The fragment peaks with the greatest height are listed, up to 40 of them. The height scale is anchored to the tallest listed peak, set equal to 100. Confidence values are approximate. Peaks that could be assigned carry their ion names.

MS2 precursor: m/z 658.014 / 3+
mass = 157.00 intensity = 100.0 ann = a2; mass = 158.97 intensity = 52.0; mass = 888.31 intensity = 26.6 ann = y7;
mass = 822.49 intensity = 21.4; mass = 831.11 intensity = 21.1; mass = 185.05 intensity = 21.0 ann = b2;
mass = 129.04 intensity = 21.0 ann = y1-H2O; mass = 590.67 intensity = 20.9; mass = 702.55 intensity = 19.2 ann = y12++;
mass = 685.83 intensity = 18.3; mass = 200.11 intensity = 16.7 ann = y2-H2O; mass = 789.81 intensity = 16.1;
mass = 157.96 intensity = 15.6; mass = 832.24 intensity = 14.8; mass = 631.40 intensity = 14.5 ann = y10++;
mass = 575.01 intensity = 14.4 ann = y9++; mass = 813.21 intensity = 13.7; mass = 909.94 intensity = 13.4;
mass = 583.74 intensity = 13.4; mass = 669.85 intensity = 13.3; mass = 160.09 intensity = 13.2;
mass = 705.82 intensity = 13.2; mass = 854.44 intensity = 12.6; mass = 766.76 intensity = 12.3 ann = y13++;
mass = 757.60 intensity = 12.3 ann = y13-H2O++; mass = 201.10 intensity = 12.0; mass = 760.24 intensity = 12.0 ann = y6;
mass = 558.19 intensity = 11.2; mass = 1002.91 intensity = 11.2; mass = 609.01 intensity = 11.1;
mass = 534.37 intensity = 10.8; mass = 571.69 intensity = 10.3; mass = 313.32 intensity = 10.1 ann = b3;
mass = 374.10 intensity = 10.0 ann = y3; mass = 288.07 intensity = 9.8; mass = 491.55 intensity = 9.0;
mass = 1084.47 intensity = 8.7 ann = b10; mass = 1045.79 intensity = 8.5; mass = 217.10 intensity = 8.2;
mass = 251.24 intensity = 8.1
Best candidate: LAQQQAALLM[Oxidation]QQEERAK
How sure: very high
Alternative assignments: none
Calculated monoisotopic mass: 1971.0208 Da | Explained intensity: 44% | Bonds covered: 9 of 16 | Species: Mus musculus | Precursor neutral mass: 1971.020 Da | Stretches of unproven order: L1-A2, L9-M10, Q12-E14, R15-K17

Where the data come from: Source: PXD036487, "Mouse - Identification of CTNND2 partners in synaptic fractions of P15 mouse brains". Species: Mus musculus. Sample details: strain: Swiss; material: brain synaptic membrane fraction; time: postnatal day 15. Digestion of the proteins employed trypsin. Peptides were fragmented with HCD and the spectra were recorded on Orbitrap Fusion. Fragment m/z values are accurate only to about 0.5.